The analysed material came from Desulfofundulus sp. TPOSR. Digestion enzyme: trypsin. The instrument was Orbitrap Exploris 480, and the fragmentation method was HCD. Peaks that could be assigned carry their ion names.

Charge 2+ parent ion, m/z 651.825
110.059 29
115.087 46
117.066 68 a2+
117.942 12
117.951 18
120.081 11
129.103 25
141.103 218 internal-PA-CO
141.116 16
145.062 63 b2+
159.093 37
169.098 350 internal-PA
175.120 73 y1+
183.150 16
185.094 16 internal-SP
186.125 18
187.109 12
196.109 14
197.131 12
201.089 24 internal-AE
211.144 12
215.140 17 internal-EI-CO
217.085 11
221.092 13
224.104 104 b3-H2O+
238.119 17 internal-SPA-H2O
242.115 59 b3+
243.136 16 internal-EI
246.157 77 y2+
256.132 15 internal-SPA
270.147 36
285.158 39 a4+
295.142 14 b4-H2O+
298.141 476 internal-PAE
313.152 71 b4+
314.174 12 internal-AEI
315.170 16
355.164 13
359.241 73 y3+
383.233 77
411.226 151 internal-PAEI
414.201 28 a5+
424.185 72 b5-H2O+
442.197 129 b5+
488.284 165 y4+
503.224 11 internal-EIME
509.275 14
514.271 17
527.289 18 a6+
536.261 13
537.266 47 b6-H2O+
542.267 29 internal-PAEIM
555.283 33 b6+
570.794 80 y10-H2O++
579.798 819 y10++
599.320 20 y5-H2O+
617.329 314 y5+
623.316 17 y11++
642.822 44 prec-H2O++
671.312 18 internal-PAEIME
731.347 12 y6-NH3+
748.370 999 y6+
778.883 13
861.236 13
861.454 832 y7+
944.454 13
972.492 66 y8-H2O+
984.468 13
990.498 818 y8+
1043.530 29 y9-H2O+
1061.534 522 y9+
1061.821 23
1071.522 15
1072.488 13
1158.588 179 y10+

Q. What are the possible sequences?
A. GSPAEIMEEIAR 0.99